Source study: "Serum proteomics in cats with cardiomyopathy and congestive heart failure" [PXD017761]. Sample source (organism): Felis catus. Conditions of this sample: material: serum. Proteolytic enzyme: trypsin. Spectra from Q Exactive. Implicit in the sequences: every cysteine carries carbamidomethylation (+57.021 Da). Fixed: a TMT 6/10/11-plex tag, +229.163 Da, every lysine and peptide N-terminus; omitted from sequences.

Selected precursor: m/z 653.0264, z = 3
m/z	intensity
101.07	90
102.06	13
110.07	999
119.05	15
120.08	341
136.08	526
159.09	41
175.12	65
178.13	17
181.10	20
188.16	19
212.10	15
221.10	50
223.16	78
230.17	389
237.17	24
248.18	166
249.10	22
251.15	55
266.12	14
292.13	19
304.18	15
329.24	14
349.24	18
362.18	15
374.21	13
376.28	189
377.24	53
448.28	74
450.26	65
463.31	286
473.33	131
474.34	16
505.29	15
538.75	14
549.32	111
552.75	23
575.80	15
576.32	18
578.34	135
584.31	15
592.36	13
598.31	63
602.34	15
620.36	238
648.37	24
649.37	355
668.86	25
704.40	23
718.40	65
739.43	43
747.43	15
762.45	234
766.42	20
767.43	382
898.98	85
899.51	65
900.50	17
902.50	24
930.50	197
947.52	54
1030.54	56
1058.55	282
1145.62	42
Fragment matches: {"376.28": "y1", "463.31": "y2", "578.34": "y3", "649.37": "y4", "762.45": "y5", "899.51": "y6", "450.26": "y6++", "377.24": "b1", "448.28": "b2", "549.32": "b3", "620.36": "b4", "767.43": "b5", "930.50": "b6", "1058.55": "b7", "598.31": "b8++", "223.16": "y2-H2O++", "602.34": "b4-H2O", "349.24": "a1", "592.36": "a4", "902.50": "a6", "251.15": "int(HL)", "266.12": "int(QH)", "292.13": "int(YQ)", "101.07": "Imm-Q", "110.07": "Imm-H", "120.08": "Imm-F", "136.08": "Imm-Y", "230.17": "whole tag"}
Top candidate: FATAFYQHLADSK
Estimated confidence: 99%
Modified residues: only the fixed ones
Molecular formula: C86[13C]8H139N19[15N]2O24
Mass error: +3.2 ppm
Share of listed intensity explained: 81%
Cleavages seen: 12 of 12
Residues whose order the peaks leave open: none